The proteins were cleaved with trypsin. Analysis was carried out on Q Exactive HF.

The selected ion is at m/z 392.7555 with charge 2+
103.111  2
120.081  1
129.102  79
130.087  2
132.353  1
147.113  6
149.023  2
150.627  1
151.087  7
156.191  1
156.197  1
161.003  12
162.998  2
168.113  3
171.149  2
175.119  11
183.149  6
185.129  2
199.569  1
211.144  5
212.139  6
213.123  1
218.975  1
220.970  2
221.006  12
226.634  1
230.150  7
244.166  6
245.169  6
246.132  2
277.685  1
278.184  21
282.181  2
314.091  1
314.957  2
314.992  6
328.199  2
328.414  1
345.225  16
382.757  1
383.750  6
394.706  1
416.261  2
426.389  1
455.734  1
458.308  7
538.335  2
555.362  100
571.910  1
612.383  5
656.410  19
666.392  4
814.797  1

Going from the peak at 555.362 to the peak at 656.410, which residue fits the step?
The interval measures 101.048 and matches threonine (T), residue mass 101.048.

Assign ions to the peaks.
y1 = 175.12 | y3 = 345.23 | y4 = 458.31 | y5 = 555.36 | y5++ = 278.18 | y6 = 656.41 | b2 = 230.15 | y3-NH3 = 328.20 | y5-NH3 = 538.34 | b2-H2O = 212.14 | b2-NH3 = 213.12 | parent-H2O++ = 383.75 | PI-CO internal = 183.15 | IA internal = 185.13 | PI internal = 211.14 | PIA internal = 282.18

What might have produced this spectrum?
KTPIAVR
Conf.: 0.99

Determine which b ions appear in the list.
b2.

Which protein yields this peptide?
Catalase (CAT, P04040), residues 106 to 112.